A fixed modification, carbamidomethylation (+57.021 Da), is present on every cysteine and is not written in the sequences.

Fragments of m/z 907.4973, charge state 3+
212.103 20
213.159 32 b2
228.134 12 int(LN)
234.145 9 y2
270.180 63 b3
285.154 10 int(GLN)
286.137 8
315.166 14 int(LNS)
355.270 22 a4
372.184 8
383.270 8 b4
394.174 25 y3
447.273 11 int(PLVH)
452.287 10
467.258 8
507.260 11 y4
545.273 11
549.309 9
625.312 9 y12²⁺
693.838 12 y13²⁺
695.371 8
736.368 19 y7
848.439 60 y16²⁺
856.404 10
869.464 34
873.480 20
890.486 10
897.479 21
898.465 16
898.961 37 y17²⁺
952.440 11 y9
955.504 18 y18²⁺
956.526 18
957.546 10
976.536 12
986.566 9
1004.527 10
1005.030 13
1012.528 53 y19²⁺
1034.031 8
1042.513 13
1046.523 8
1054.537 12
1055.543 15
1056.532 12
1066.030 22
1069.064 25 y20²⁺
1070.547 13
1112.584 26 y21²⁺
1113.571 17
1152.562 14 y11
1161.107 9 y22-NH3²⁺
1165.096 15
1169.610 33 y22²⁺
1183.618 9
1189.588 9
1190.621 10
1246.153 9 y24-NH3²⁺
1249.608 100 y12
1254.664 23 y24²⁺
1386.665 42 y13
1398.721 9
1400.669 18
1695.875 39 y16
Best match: VIGLNSLNLTPLVHPSLTDSAALCSK 0.99
Calculated mass: 2719.4579 Da
Mass error: +4.5 ppm
Source protein: Very long-chain specific acyl-CoA dehydrogenase, mitochondrial (A0A7M7G2G8)
Position in protein: 492-517
Measured neutral mass: 2719.470 Da
Stretches of unproven order: V1-I2, P11-V13, S16-L17, T18-D19, S20-A22, S25-K26

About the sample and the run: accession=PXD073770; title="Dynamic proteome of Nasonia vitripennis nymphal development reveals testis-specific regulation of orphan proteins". The biological material was derived from Nasonia vitripennis. Enzyme: trypsin. The instrument was Q Exactive HF.